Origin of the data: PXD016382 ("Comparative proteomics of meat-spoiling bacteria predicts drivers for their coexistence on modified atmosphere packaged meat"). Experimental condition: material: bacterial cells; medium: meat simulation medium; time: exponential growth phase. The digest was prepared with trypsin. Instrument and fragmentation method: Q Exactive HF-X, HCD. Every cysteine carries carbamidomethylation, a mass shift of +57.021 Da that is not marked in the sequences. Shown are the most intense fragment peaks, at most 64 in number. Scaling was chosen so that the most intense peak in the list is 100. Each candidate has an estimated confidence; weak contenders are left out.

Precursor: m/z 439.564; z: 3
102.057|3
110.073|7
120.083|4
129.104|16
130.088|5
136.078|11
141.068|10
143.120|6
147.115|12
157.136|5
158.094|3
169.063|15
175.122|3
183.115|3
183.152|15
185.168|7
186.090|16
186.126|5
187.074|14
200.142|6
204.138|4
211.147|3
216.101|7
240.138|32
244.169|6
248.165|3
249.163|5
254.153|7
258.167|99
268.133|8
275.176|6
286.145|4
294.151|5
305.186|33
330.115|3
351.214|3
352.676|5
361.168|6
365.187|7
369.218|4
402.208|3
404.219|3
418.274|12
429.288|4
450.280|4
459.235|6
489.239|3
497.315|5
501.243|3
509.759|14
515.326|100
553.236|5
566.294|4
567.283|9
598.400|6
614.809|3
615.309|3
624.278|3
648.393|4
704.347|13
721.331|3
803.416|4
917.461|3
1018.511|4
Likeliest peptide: ANITNVHYEAGK
Probability correct: 0.99
PTMs: none | Measured neutral mass: 1315.670 Da | Residues whose order the peaks leave open: A1-N2
Ions assigned:
102.057|3 "immonium E"
110.073|7 "immonium H"
120.083|4 "none"
129.104|16 "y1-H2O"
130.088|5 "y1-NH3"
136.078|11 "immonium Y"
141.068|10 "none"
143.120|6 "none"
147.115|12 "y1"
157.136|5 "none"
158.094|3 "a2"
169.063|15 "b2-NH3"
175.122|3 "none"
183.115|3 "none"
183.152|15 "none"
185.168|7 "none"
186.090|16 "b2"
186.126|5 "y2-H2O"
187.074|14 "none"
200.142|6 "none"
204.138|4 "y2"
211.147|3 "none"
216.101|7 "none"
240.138|32 "none"
244.169|6 "none"
248.165|3 "none"
249.163|5 "none"
254.153|7 "none"
258.167|99 "none"
268.133|8 "none"
275.176|6 "y3"
286.145|4 "none"
294.151|5 "none"
305.186|33 "none"
330.115|3 "none"
351.214|3 "none"
352.676|5 "y6^2"
361.168|6 "none"
365.187|7 "none"
369.218|4 "none"
402.208|3 "y7^2"
404.219|3 "y4"
418.274|12 "none"
429.288|4 "none"
450.280|4 "none"
459.235|6 "y8^2"
489.239|3 "none"
497.315|5 "none"
501.243|3 "y9-NH3^2"
509.759|14 "y9^2"
515.326|100 "none"
553.236|5 "none"
566.294|4 "none"
567.283|9 "y5"
598.400|6 "none"
614.809|3 "y11-NH3^2"
615.309|3 "y11-NH3^2 M+1"
624.278|3 "none"
648.393|4 "none"
704.347|13 "y6"
721.331|3 "none"
803.416|4 "y7"
917.461|3 "y8"
1018.511|4 "y9"
Looks chimeric with: KVVISAPASGDM(+15.99)K, charge 3, m/z 440.25; its peaks: 294.151 y2; 553.236 y5; 598.400 b6; 624.278 y6; 721.331 y7